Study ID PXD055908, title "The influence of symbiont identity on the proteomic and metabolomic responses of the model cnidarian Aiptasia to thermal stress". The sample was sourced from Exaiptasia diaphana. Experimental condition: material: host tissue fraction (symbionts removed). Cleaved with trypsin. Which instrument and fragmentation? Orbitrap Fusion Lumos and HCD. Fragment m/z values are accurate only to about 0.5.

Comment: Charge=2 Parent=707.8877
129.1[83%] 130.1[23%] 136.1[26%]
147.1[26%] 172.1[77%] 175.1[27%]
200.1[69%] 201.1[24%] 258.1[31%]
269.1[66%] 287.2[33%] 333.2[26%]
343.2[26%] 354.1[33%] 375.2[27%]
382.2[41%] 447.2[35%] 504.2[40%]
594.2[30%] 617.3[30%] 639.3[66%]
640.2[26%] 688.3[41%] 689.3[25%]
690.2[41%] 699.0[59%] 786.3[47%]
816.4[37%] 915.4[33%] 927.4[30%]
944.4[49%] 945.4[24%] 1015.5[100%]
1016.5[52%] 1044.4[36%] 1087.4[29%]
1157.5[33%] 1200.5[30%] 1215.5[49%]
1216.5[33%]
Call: (cam)-AASIAQQALSNGVK
P(correct): 40%
Fragment matches: 129.1: b1 or y1-18, 147.1: y1, 172.1: a2, 200.1: b2, 269.1: b3-18, 287.2: b3, 382.2: b4-18, 504.2: y5, 617.3: y6, 688.3: y7, 699.0: precursor-18^2, 816.4: y8, 944.4: y9, 945.4: y9+i, 1015.5: y10, 1016.5: y10+i, 1215.5: y12, 1216.5: y12+i